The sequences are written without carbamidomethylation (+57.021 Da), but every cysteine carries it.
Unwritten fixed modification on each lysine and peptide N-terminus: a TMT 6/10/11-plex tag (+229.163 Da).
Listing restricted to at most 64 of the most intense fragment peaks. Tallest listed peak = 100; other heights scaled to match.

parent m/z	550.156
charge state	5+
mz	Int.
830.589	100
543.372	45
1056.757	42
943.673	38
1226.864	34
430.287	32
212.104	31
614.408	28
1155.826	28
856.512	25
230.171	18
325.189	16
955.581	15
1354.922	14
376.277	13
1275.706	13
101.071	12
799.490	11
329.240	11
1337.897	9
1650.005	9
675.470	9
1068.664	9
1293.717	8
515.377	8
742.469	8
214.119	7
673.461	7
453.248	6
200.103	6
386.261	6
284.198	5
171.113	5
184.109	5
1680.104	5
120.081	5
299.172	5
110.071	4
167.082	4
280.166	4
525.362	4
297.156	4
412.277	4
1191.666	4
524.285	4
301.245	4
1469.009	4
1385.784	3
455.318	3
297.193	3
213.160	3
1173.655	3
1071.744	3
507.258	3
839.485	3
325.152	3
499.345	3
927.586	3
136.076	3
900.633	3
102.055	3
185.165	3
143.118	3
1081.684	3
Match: VTIAQGGVLPNIQAVLLPKK
ID confidence: 0.99
Modifications: only the fixed ones | Elemental formula: C119[13C]12H227N28[15N]3O31 | Intensity explained: 84% | Backbone bonds with an ion: 16 of 19 | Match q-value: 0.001 | Measured neutral mass: 2745.744 Da
Matched peaks: 101.071 [imm. Q], 143.118 [internal-AV-CO], 171.113 [internal-AV], 184.109 [internal-PN-CO], 185.165 [internal-VL-CO], 200.103 [internal-AQ], 212.104 [internal-PN], 213.160 [internal-VL], 214.119 [internal-GGV], 230.171 [cleaved tag], 284.198 [internal-AVL], 299.172 [internal-QAV], 301.245 [a1], 325.189 [internal-LPN], 329.240 [b1], 376.277 [y1], 412.277 [b2-H2O], 430.287 [b2], 453.248 [internal-PNIQ], 455.318 [internal-PK], 515.377 [a3], 524.285 [internal-PNIQA], 525.362 [b3-H2O], 543.372 [b3], 614.408 [b4], 742.469 [b5], 799.490 [b6], 830.589 [y3], 839.485 [b7-NH3], 856.512 [b7], 927.586 [a8], 943.673 [y4], 955.581 [b8], 1056.757 [y5], 1068.664 [b9], 1155.826 [y6], 1226.864 [y7], 1337.897 [y8-NH3], 1354.922 [y8]

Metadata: Sample species: Homo sapiens. Recorded for this sample: strain: iPSC line with NKX2-1 GFP and SFTPC tdTomato reporters; material: iPSC-derived alveolar epithelial type 2 cells; genotype: doxycycline-inducible KRAS G12D in AAVS1; extract: whole proteome; tmt mix: doxycycline vs vehicle. Digestion of the proteins employed trypsin. Measured on Q Exactive HF-X. Charge deconvolution was applied to those fragments whose charge was readable.